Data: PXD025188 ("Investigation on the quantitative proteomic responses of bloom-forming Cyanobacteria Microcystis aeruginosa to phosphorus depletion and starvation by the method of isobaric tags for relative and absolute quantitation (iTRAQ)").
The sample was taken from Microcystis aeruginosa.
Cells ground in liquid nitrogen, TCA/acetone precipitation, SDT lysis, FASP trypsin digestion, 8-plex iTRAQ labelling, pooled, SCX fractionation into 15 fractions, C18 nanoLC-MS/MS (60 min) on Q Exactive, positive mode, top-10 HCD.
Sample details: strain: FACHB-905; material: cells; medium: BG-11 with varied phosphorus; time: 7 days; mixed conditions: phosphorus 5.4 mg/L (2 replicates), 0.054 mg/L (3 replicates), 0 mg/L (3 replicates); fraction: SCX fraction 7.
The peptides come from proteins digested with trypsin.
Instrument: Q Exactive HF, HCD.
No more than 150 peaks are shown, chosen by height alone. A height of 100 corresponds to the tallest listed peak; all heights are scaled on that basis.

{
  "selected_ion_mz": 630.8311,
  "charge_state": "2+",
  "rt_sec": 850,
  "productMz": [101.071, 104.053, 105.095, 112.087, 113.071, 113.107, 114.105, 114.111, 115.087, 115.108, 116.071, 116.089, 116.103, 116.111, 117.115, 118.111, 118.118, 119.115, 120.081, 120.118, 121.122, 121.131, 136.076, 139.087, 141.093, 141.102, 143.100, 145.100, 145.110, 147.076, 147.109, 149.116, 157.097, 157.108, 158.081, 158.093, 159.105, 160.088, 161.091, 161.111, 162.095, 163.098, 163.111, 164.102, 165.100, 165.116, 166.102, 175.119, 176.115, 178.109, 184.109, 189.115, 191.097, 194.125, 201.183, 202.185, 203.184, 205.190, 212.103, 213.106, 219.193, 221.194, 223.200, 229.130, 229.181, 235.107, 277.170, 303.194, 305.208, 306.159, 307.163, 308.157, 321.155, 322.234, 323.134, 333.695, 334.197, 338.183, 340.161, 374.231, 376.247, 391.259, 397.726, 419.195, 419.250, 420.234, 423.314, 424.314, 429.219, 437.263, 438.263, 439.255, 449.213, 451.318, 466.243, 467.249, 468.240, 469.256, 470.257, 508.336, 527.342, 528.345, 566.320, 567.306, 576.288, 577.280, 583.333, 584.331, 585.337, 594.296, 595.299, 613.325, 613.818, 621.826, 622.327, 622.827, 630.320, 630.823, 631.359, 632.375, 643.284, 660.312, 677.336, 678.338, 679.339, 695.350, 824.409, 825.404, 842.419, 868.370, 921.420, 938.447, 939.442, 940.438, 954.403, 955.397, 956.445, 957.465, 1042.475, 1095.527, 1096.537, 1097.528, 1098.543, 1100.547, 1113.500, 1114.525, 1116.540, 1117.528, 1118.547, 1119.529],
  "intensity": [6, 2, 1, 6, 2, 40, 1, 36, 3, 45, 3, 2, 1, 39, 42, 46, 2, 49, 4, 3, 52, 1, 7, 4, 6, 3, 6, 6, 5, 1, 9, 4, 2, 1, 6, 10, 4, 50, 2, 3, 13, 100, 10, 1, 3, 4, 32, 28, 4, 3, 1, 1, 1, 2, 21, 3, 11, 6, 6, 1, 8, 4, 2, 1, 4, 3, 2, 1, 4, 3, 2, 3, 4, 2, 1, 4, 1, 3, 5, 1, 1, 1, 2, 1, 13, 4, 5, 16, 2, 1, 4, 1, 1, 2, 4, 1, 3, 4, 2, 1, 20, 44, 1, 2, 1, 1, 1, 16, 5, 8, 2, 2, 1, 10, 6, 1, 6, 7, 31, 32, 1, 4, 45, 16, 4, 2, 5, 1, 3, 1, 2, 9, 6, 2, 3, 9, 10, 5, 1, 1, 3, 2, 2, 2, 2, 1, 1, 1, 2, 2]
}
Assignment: (itraq8)-NFTQQYR [0.99]
Mass error: -7.0 ppm
Explained intensity: 44%
Cleavages seen: 6 of 6
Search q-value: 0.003
From protein: Adenosylhomocysteinase (ahcY, B0JWW0)
Taxon: Microcystis aeruginosa
Precursor neutral mass: 1259.648 Da
Explained peaks:
m/z 175.119: y1
m/z 338.183: y2
m/z 466.243: y3
m/z 594.296: y4
m/z 695.350: y5
m/z 842.419: y6
m/z 419.250: b1
m/z 566.320: b2
m/z 157.108: y1-H2O
m/z 158.093: y1-NH3
m/z 321.155: y2-NH3
m/z 449.213: y3-NH3
m/z 576.288: y4-H2O
m/z 577.280: y4-NH3
m/z 677.336: y5-H2O
m/z 824.409: y6-H2O
m/z 391.259: a1
m/z 621.826: precursor-H2O++
m/z 101.071: imm Q
m/z 112.087: imm R-NH3
m/z 136.076: imm Y
m/z 113.107: reporter ion
m/z 114.105: reporter ion
m/z 114.111: reporter ion
m/z 115.108: reporter ion
m/z 116.103: reporter ion
m/z 116.111: reporter ion
m/z 117.115: reporter ion
m/z 118.111: reporter ion
m/z 118.118: reporter ion
m/z 119.115: reporter ion
m/z 120.118: reporter ion
m/z 121.122: reporter ion
m/z 467.249: y3 isotope
m/z 595.299: y4 isotope
m/z 622.327: precursor-H2O++ isotope
m/z 622.827: precursor-H2O++ 2nd isotope
m/z 678.338: y5-H2O isotope
m/z 679.339: y5-H2O 2nd isotope